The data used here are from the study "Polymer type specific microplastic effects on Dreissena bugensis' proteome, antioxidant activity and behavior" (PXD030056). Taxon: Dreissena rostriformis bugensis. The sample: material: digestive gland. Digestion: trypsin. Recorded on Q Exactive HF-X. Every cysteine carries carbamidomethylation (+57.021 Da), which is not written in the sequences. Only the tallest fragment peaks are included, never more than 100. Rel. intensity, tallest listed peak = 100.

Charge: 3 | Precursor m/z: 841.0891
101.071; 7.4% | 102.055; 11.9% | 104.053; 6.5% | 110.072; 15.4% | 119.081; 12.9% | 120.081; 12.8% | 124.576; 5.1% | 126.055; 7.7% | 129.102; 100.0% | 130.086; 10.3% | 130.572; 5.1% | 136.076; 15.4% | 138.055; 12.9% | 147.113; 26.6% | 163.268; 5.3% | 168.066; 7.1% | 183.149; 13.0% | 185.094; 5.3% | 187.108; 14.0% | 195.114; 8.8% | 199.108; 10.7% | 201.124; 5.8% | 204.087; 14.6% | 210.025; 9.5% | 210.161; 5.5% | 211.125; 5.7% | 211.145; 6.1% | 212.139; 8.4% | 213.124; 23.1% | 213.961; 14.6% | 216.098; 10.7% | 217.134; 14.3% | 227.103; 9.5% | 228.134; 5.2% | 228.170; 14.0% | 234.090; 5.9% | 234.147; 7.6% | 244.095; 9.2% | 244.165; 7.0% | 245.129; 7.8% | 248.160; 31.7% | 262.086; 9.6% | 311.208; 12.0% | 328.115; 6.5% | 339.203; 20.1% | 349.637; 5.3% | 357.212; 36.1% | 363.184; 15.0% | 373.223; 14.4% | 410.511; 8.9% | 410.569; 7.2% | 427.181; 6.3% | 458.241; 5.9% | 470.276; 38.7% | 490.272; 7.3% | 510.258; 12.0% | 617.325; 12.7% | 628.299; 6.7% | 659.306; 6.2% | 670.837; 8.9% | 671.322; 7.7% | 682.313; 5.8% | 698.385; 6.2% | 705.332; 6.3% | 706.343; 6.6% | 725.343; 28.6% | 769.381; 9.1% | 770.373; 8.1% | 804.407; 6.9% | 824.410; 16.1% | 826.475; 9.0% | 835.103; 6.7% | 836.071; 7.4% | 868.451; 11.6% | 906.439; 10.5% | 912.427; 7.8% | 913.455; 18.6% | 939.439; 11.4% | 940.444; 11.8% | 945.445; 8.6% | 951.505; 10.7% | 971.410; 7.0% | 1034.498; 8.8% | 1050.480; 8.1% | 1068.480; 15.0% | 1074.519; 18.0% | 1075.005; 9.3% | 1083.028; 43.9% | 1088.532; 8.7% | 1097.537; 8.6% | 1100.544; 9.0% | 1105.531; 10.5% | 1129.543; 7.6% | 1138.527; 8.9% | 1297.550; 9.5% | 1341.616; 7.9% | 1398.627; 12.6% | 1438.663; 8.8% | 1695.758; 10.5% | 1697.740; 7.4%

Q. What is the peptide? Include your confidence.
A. KVEPPFKPSLTNDEDVSQFDTK
P(correct): 99%
Runners-up: nothing close

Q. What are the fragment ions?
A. 129.102 is y1-H2O | 1083.028 is y19(2+) | 470.276 is PPFK internal | 357.212 is b3 | 248.160 is y2 | 725.343 is y6 | 147.113 is y1 | 339.203 is b3-H2O | 1074.519 is y19-NH3(2+) | 824.410 is y7 | 1068.480 is y9 | 363.184 is y3 | 373.223 is PFK internal | 228.170 is b2 | 120.081 is immonium F | 510.258 is y4 | 102.055 is immonium E | 940.444 is y8 13C | 939.439 is y8 | 1695.758 is y15 | 130.086 is y1-NH3 | 1297.550 is y11 | 826.475 is b7 | 1138.527 is y20-H2O(2+) | 1034.498 is y18(2+) | 1050.480 is y9-H2O | 912.427 is y16(2+) | 101.071 is immonium Q | 698.385 is b6 | 211.145 is b2-NH3 | 210.161 is b2-H2O

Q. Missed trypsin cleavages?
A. 1: after K1.

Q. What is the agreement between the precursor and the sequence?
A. Since the calculated m/z is 841.0867, the error works out to +2.8 ppm.

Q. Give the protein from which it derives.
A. Ribosomal protein S6 kinase (DPMN_015998, A0A9D4N8U9, Dreissena polymorpha), residues 340 to 361.